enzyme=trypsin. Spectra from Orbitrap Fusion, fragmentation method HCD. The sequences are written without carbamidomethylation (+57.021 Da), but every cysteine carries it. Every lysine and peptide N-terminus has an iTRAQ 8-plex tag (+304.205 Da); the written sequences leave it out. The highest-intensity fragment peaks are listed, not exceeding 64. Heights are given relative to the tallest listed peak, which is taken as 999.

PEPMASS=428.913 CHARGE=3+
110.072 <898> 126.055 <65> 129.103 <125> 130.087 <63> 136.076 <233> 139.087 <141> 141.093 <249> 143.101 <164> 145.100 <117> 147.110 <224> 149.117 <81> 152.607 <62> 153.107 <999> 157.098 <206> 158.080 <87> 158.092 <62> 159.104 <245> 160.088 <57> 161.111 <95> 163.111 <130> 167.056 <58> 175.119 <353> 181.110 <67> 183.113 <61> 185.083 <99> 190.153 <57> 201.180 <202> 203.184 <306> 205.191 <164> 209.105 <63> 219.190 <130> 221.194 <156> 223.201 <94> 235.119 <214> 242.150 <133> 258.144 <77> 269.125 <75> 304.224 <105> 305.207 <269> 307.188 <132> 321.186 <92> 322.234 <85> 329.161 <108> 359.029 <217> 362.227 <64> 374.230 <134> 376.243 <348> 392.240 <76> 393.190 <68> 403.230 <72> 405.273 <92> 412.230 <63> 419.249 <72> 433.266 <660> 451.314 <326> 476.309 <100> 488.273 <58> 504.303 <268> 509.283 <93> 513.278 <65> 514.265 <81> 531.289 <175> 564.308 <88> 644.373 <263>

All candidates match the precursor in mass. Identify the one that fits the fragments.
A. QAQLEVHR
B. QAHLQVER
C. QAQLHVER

B: QAHLQVER.

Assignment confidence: 99%
Annotated peaks: 110.072 imm(H); 433.266 b1; 175.119 y1; 504.303 b2; 644.373 y5; 531.289 y4; 476.309 a2; 405.273 a1; 321.186 b3 2+; 514.265 y4-NH3; 403.230 y3; 513.278 y4-H2O; 158.092 y1-NH3